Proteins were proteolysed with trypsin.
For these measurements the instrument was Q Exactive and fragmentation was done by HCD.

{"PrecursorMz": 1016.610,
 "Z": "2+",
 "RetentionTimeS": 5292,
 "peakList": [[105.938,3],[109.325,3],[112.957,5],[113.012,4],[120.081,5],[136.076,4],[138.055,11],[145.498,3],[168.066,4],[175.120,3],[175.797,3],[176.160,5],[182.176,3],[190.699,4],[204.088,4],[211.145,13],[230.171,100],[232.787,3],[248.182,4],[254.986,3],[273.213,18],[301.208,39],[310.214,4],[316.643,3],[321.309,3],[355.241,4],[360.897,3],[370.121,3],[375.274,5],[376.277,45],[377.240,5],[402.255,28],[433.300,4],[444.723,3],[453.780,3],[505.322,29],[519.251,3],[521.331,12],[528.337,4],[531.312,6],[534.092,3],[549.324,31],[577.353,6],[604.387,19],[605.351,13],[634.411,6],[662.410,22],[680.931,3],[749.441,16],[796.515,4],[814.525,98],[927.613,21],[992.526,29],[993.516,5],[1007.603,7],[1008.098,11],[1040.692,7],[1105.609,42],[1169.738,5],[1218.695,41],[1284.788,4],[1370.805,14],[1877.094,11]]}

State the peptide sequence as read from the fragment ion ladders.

Precursor at m/z 1016.610 and 2+, hence neutral mass 2031.205 Da.

y fragments, read from the C-terminus, starting with one water and one proton (19.018):
y1 376.277: +357.259 = K(+229.16)
y2 505.322: +129.045 = E
y3 604.387: +99.065 = V
y5 814.525: +210.138 = a gap (could be L/I + P, in either order)
y6 927.613: +113.088 = L/I
y7 1040.692: +113.079 = L/I
y8 1169.738: +129.046 = E
y10 1370.805: +201.067 = a gap (could be N + S, in either order)
Subtract the last y ion from the whole peptide (MH+): 661.41 = a gap, left open

b series, read from the N-terminus, beginning at a proton (1.007):
b1 301.208: +300.201 = A with the terminal +229.16
b2 402.255: +101.047 = T
b3 549.324: +147.069 = F
b4 662.410: +113.086 = L/I
b5 749.441: +87.031 = S
b7 992.526: +243.085 = a gap (could be D + Q, or E + N, or G + W, in either order)
b8 1105.609: +113.083 = L/I
b9 1218.695: +113.086 = L/I

b 749.441 plus y 1169.738 differs from the neutral mass plus two protons by 114.04 = N

Together the steps give [TMT6plex]-ATFLSNELL(210.138 Da)VEK[TMT6plex], with each open stretch written as its mass. Any L could be I.

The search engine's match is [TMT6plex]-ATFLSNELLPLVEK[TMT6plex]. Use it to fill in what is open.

PL accounts for the 210.138 gap (calc. 210.137).
The peptide's calculated mass is 2031.202 Da.

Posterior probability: 99%
Fragment matches: [(120.08, "immonium F"), (211.15, "internal LP"), (230.17, "whole tag"), (273.21, "a1"), (301.21, "b1"), (310.21, "internal PLV"), (376.28, "y1"), (402.26, "b2"), (505.32, "y2"), (521.33, "a3"), (531.31, "b3-H2O"), (549.32, "b3"), (604.39, "y3"), (634.41, "a4"), (662.41, "b4"), (749.44, "b5"), (796.52, "y5-H2O"), (814.53, "y5"), (927.61, "y6"), (992.53, "b7"), (1007.60, "parent-H2O(2+)"), (1008.10, "parent-NH3(2+)"), (1040.69, "y7"), (1105.61, "b8"), (1169.74, "y8"), (1218.70, "b9"), (1370.81, "y10")]